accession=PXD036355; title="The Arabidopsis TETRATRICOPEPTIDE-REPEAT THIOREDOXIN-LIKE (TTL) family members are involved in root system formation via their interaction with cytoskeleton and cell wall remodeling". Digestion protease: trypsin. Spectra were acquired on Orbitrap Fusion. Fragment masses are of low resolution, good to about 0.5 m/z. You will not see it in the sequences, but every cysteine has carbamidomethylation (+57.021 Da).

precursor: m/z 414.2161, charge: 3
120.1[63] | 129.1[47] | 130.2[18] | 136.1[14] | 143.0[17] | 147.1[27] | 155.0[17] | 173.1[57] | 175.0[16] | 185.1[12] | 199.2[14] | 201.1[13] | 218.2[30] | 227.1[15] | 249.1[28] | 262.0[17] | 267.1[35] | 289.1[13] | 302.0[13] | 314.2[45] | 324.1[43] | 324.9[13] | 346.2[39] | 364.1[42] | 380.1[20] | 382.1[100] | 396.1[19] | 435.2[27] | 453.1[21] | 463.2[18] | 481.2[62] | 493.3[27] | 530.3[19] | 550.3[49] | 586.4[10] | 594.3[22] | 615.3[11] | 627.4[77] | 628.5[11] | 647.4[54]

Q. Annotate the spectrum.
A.
147.1	y1 +K
218.2	y2 +A
289.1	y3 +A
346.2	y4 +G
493.3	y5 +F
550.3	y6 +G
647.4	y7 +P
324.1	y7^2
267.1	b2 +EH
382.1	b3 +D
481.2	b4 +V
594.3	b5 +L
129.1	y1-H2O
201.1	y2-NH3
249.1	b2-H2O
364.1	b3-H2O
463.2	b4-H2O
120.1	imm. F

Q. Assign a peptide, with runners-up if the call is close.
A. EHDVLPGFGAAK 0.99

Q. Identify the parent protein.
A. G patch domain-containing protein TGH (TGH, Q8GXN9), residues 341 to 352; the same sequence is also encoded elsewhere (other genes: 4).